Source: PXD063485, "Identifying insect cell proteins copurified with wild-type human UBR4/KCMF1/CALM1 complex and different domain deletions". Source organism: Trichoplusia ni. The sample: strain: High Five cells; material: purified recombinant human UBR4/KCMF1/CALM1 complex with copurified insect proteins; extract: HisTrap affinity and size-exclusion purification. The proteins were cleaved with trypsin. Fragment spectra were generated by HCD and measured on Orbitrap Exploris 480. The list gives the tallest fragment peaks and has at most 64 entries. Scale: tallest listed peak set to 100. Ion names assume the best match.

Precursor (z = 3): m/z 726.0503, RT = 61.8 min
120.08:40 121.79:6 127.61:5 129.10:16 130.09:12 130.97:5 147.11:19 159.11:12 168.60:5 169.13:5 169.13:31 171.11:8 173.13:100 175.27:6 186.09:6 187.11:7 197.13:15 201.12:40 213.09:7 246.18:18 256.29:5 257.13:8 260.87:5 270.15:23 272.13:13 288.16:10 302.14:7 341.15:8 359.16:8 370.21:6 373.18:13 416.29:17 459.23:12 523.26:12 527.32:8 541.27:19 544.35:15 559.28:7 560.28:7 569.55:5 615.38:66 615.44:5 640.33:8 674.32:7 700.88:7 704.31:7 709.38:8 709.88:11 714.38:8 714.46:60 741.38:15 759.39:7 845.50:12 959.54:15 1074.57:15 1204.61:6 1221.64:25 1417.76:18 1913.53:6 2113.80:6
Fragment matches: y(1) = 147.11 | y(2) = 246.18 | y(4) = 416.29 | y(5) = 544.35 | y(6) = 615.38 | y(7) = 714.46 | y(8) = 845.50 | y(9) = 959.54 | y(10) = 1074.57 | y(11) = 1221.64 | y(13) = 1417.76 | y(13)++ = 709.38 | b(2) = 201.12 | b(3) = 288.16 | b(6) = 559.28 | b(8) = 759.39 | y(1)-H2O = 129.10 | y(1)-NH3 = 130.09 | y(5)-NH3 = 527.32 | y(11)-NH3 = 1204.61 | b(3)-H2O = 270.15 | b(6)-H2O = 541.27 | b(7)-H2O = 640.33 | b(8)-H2O = 741.38 | a(2) = 173.13 | int. SV-CO = 159.11 | int. PV-CO = 169.13 | int. VA = 171.11 | int. QG = 186.09 | int. SV = 187.11 | int. PV = 197.13 | int. AQG = 257.13 | int. VDG = 272.13 | int. SVD = 302.14 | int. SVDG = 359.16 | int. AQGL = 370.21 | int. DGVT = 373.18 | int. PVFD = 459.23 | int. PVFDNM = 704.31 | imm(F) = 120.08 | y(13)++ isotope = 709.88
Proposed peptide: SISVDGVTPVFDNMVAQGLVK
Assignment confidence: almost certain, 99%
Modified residues: none; Monoisotopic mass: 2175.1246 Da; Precursor error: +2.1 ppm; Intensity explained: 86%; Bonds covered: 14 of 20; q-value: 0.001; Protein match: Lysosomal aspartic protease (LOC113500335, A0A7E5W890); Taxon: Trichoplusia ni; Stretches of unproven order: S1-I2, V4-G6, V7-T8, P9-V10, G18-L19